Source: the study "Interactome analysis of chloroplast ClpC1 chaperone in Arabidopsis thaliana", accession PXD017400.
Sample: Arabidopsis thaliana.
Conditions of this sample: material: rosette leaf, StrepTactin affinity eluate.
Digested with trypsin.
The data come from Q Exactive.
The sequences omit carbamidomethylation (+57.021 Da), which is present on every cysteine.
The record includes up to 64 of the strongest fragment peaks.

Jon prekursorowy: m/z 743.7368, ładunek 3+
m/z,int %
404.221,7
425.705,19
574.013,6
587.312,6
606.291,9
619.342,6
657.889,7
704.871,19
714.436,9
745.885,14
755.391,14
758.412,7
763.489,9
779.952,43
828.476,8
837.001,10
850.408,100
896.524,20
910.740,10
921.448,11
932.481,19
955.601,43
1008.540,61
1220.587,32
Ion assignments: 404.221 [y3], 606.291 [y5], 850.408 [y7], 425.705 [y7 2+], 921.448 [y8], 1220.587 [y11], 896.524 [b9]
Best hit: VGLIQNSIALPTTAPFSDQTR (probable)
Mods: none; Molecular formula: C98H161N27O32; Calculated monoisotopic mass: 2228.1801 Da; Explained intensity: 40%; Backbone bonds with an ion: 6 of 20; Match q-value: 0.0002; Observed mass: 2228.189 Da; Residues the ladder does not order: V1-A9, P11-T13, P15-F16, S17-D18, Q19-R21